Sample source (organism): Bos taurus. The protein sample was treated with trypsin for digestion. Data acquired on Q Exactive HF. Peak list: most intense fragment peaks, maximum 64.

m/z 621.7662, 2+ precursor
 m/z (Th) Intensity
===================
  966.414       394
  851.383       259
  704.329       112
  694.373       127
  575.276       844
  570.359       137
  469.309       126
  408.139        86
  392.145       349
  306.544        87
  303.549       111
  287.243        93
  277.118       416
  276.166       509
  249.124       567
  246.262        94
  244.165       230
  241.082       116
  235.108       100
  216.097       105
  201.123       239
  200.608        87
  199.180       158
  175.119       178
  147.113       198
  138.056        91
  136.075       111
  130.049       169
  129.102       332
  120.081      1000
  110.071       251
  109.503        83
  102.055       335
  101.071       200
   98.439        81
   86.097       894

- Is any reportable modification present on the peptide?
  No modifications to list.

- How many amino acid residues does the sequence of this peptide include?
  The peptide is 10 residues long.

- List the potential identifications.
  FEDFEPSDTR [firm]

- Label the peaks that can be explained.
  120.081 -> imm F, 575.276 -> y5+, 249.124 -> a2+, 276.166 -> y2+, 277.118 -> b2+, 966.414 -> y8+, 392.145 -> b3+, 102.055 -> imm E, 851.383 -> y7+, 175.119 -> y1+, 704.329 -> y6+

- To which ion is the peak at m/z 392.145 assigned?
  At m/z 392.145 the ion is b3+, which denotes the first 3 residues (FED), charge 1+.

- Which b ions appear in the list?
  b2 and b3.